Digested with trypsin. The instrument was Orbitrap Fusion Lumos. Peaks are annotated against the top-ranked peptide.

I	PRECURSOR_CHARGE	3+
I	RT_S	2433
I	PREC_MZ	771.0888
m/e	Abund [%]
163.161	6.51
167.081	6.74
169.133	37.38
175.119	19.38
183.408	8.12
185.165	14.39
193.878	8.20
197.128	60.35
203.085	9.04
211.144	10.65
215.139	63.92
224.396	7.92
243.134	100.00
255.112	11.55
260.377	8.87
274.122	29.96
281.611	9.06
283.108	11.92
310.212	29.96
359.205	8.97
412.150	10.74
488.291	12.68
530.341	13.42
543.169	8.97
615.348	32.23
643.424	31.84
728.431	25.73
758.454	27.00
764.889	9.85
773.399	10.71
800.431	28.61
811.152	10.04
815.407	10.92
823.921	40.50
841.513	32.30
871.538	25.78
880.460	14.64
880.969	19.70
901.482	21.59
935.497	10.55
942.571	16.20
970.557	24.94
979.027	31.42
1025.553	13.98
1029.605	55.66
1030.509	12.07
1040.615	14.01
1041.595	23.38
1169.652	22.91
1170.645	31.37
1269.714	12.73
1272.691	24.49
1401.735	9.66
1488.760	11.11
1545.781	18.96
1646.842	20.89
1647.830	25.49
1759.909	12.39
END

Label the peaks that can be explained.
int(PV-CO) at 169.13, y1 at 175.12, int(PV) at 197.13, int(LP) at 211.14, a2 at 215.14, b2 at 243.13, int(LPV) at 310.21, y4 at 530.34, y5 at 643.42, y6 at 758.45, y14-NH3++ at 764.89, y14++ at 773.40, y15-NH3++ at 815.41, y15++ at 823.92, y7 at 871.54, y16++ at 880.46, y16++ isotope at 880.97, y8 at 942.57, y9 at 1029.61, y11 at 1272.69, y12 at 1401.74, y13 at 1488.76, y14 at 1545.78, y15 at 1646.84, y16 at 1759.91

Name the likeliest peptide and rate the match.
IELPVITGSENESAIDINKLR
Estimated confidence: 99%

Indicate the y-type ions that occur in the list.
y1, y4, y5, y6, y7, y8, y9, y11, y12, y13, y14, y15 and y16.

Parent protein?
Citrate synthase (Fjoh_0367, A5FN11), residues 14 to 34.

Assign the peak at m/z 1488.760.
The identity of the m/z 1488.760 peak is y13: the last 13 residues (SENESAIDINKLR), charge 1+.

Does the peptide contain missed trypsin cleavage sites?
Uncut after K19; total 1.